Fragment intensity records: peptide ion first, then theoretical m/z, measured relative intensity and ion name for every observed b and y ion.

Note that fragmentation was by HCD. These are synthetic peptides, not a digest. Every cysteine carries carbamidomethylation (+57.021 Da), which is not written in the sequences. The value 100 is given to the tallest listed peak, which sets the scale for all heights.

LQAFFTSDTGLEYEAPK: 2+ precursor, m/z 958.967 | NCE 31
147.113 9 [y1]
242.150 100 [b2]
244.166 30 [y2]
313.187 79 [b3]
315.203 16 [y3]
444.245 9 [y4]
460.255 8 [b4]
607.309 23 [y5]
736.351 10 [y6]
906.457 10 [y8]
1007.504 22 [y9]
1122.531 16 [y10]
1209.563 29 [y11]
1310.626 38 [b12]
1457.679 27 [y13]
1604.748 16 [y14]
1675.785 12 [y15]

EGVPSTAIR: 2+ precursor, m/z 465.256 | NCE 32
175.119 6 [y1]
187.071 30 [b2]
286.140 4 [b3]
288.203 2 [y2]
322.690 57 [y6(2+)]
359.240 4 [y3]
460.288 13 [y4]
547.320 28 [y5]
644.373 100 [y6]
800.462 1 [y8]

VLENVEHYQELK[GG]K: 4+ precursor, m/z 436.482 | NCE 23
147.113 4 [y1]
213.160 69 [b2]
251.671 5 [y3(2+)]
342.202 4 [b3]
380.222 1 [y5(2+)]
389.251 6 [y2]
411.211 5 [b7(2+)]
429.895 4 [y9(3+)]
456.245 4 [b4]
461.753 4 [y6(2+)]
467.909 7 [y10(3+)]
510.923 41 [y11(3+)]
530.283 43 [y7(2+)]
548.618 94 [y12(3+)]
555.314 3 [b5]
556.772 1 [b9(2+)]
594.804 28 [y8(2+)]
621.293 3 [b10(2+)]
631.377 8 [y4]
644.338 44 [y9(2+)]
701.360 100 [y10(2+)]
759.436 3 [y5]
765.881 51 [y11(2+)]
922.499 2 [y6]

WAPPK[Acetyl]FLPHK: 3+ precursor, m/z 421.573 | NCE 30
147.113 15 [y1]
191.116 2 [y3(2+)]
258.124 11 [b2]
284.172 17 [y2]
381.224 57 [y3]
406.245 1 [y6(2+)]
452.229 22 [b4]
454.771 29 [y7(2+)]
503.298 100 [y8(2+)]
538.816 9 [y9(2+)]
622.335 3 [b5]
641.377 20 [y5]
769.403 3 [b6]
811.482 6 [y6]
908.535 30 [y7]

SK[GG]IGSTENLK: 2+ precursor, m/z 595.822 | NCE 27
147.113 5 [y1]
260.197 3 [y2]
330.177 29 [b2]
374.240 3 [y3]
443.261 33 [b3]
500.283 3 [b4]
503.282 3 [y4]
552.306 8 [y9(2+)]
587.315 7 [b5]
604.330 3 [y5]
691.362 8 [y6]
748.384 78 [y7]
817.405 2 [b7]
861.468 100 [y8]
931.448 3 [b8]
1044.532 4 [b9]

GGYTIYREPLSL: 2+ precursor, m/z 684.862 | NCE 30
132.102 28 [y1]
219.134 65 [y2]
278.114 17 [b3]
379.161 26 [b4]
429.271 16 [y4]
492.245 3 [b5]
519.256 4 [b9(2+)]
558.313 3 [y5]
619.314 6 [b11(2+)]
627.840 3 [y10(2+)]
714.414 25 [y6]
811.410 14 [b7]
877.478 100 [y7]
940.452 30 [b8]
990.562 41 [y8]
1091.609 30 [y9]
1150.589 40 [b10]
1237.621 7 [b11]
1254.673 3 [y10]

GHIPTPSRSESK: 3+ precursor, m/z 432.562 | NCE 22
147.113 2 [y1]
195.088 39 [b2]
234.145 12 [y2]
308.172 36 [b3]
395.706 6 [y7(2+)]
446.230 2 [y8(2+)]
494.757 100 [y9(2+)]
531.770 14 [b10(2+)]
551.299 40 [y10(2+)]
575.286 2 [b11(2+)]
790.405 9 [y7]
891.453 1 [y8]

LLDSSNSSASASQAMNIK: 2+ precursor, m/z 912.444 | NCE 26
147.113 13 [y1]
227.175 12 [b2]
260.197 7 [y2]
342.202 20 [b3]
374.240 34 [y3]
429.234 10 [b4]
505.280 23 [y4]
516.266 7 [b5]
576.317 37 [y5]
630.309 7 [b6]
704.376 7 [y6]
717.341 7 [b7]
741.846 10 [y15(2+)]
791.408 51 [y7]
799.360 10 [y16(2+)]
804.373 10 [b8]
855.902 8 [y17(2+)]
862.445 45 [y8]
875.411 12 [b9]
949.477 100 [y9]
962.443 9 [b10]
1020.514 68 [y10]
1107.546 73 [y11]
1194.578 43 [y12]
1308.621 43 [y13]
1395.653 11 [y14]

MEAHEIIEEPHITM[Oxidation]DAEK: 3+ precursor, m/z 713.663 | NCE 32
147.113 58 [y1]
261.090 45 [b2]
276.155 17 [y2]
332.127 13 [b3]
347.193 44 [y3]
356.160 4 [b6(2+)]
412.702 3 [b7(2+)]
462.219 7 [y4]
469.186 43 [b4]
477.223 3 [b8(2+)]
480.726 37 [y8(2+)]
529.253 100 [y9(2+)]
541.745 4 [b9(2+)]
590.271 4 [b10(2+)]
593.774 4 [y10(2+)]
598.229 79 [b5]
609.255 7 [y5]
658.295 9 [y11(2+)]
658.801 40 [b11(2+)]
710.303 53 [y6]
711.313 88 [b6]
714.837 18 [y12(2+)]
715.343 19 [b12(2+)]
765.867 7 [b13(2+)]
771.379 16 [y13(2+)]
823.387 54 [y7]
824.397 49 [b7]
835.901 23 [y14(2+)]
839.384 2 [b14(2+)]
896.898 16 [b15(2+)]
904.430 8 [y15(2+)]
932.416 5 [b16(2+)]
939.949 5 [y16(2+)]
953.440 29 [b8]
960.445 16 [y8]
996.938 4 [b17(2+)]
1004.470 4 [y17(2+)]
1057.498 32 [y9]
1082.482 46 [b9]
1179.535 5 [b10]
1186.541 5 [y10]
1315.583 6 [y11]
1316.594 8 [b11]
1428.667 4 [y12]
1429.678 4 [b12]
1541.752 2 [y13]

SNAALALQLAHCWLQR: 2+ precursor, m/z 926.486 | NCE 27
175.119 33 [y1]
202.082 15 [b2]
273.119 48 [b3]
303.178 18 [y2]
344.156 66 [b4]
416.262 16 [y3]
457.241 34 [b5]
528.278 53 [b6]
602.341 22 [y4]
641.362 30 [b7]
662.851 21 [y10(2+)]
698.369 31 [y11(2+)]
754.911 33 [y12(2+)]
762.372 54 [y5]
769.420 21 [b8]
790.430 19 [y13(2+)]
825.948 16 [y14(2+)]
882.504 27 [b9]
882.970 5 [y15(2+)]
899.430 100 [y6]
953.541 12 [b10]
970.468 98 [y7]
1083.552 74 [y8]
1090.600 20 [b11]
1211.610 78 [y9]
1250.631 7 [b12]
1324.694 58 [y10]
1395.731 59 [y11]
1436.710 10 [b13]
1508.815 19 [y12]
1549.794 8 [b14]
1579.853 6 [y13]
1677.853 10 [b15]

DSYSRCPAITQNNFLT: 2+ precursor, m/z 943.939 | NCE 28
380.218 2 [y3]
453.162 1 [b4]
469.195 2 [b8(2+)]
525.737 3 [b9(2+)]
576.261 2 [b10(2+)]
608.304 3 [y5]
609.263 17 [b5]
640.290 4 [b11(2+)]
697.312 10 [b12(2+)]
736.362 4 [y6]
754.333 34 [b13(2+)]
769.293 23 [b6]
827.868 79 [b14(2+)]
837.410 9 [y7]
866.346 2 [b7]
884.410 6 [b15(2+)]
937.383 25 [b8]
950.494 2 [y8]
1050.467 100 [b9]
1118.584 4 [y10]
1151.515 21 [b10]
1279.574 15 [b11]
1393.616 5 [b12]
1507.659 2 [b13]

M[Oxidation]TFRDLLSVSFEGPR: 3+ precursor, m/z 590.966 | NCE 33
175.119 6 [y1]
249.090 2 [b2]
272.172 2 [y2]
303.156 1 [y5(2+)]
329.193 33 [y3]
334.147 13 [b5(2+)]
346.672 2 [y6(2+)]
390.689 6 [b6(2+)]
447.231 3 [b7(2+)]
458.236 26 [y4]
490.747 5 [b8(2+)]
605.304 32 [y5]
667.287 15 [b5]
688.370 3 [y12(2+)]
692.336 100 [y6]
761.904 7 [y13(2+)]
780.371 37 [b6]
791.405 19 [y7]
812.428 2 [y14(2+)]
878.437 44 [y8]
893.455 17 [b7]
980.487 16 [b8]
991.521 5 [y9]
1079.555 4 [b9]
1166.587 2 [b10]

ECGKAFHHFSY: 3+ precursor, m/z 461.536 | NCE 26
182.081 100 [y1]
269.113 38 [y2]
290.081 8 [b2]
416.182 5 [y3]
419.188 3 [y6(2+)]
454.706 5 [y7(2+)]
484.214 12 [b8(2+)]
547.264 42 [y9(2+)]
553.241 6 [y4]
557.748 14 [b9(2+)]
601.264 41 [b10(2+)]
627.280 18 [y10(2+)]
690.299 6 [y5]
830.361 6 [b7]
837.368 2 [y6]
908.405 5 [y7]